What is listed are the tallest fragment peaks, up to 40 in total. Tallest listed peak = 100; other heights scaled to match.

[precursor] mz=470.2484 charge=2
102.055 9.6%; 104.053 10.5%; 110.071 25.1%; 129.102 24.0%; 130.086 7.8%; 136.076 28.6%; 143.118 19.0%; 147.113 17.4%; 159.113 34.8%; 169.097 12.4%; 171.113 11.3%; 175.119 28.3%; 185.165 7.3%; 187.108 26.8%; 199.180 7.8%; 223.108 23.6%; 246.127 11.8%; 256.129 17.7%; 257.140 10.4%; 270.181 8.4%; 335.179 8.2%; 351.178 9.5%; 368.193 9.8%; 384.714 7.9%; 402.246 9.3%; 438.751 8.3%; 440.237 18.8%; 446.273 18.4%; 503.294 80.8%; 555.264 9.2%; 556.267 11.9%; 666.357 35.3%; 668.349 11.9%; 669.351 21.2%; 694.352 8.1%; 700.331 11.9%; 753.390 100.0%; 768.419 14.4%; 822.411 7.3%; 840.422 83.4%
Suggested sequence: VSSYGGTLR (99%)
PTMs: none
Elemental formula: C40H66N12O14
Explained intensity: 58%
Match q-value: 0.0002
From protein: Laminin subunit alpha-5 (LAMA5, O15230)
Protein positions: 1705-1713
Protein's organism: Homo sapiens
Neutral mass: 938.482 Da
Matched peaks:
136.076,immonium Y
159.113,a2
169.097,b2-H2O
175.119,y1
187.108,b2
256.129,b3-H2O
368.193,y7-H2O(2+)
446.273,y4
503.294,y5
666.357,y6
753.390,y7
822.411,y8-H2O
840.422,y8

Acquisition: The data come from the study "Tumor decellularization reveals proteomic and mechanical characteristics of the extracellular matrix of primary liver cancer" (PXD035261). The sample was sourced from Homo sapiens. The proteins were cleaved with trypsin. Spectra were recorded on Orbitrap Fusion Lumos using HCD fragmentation.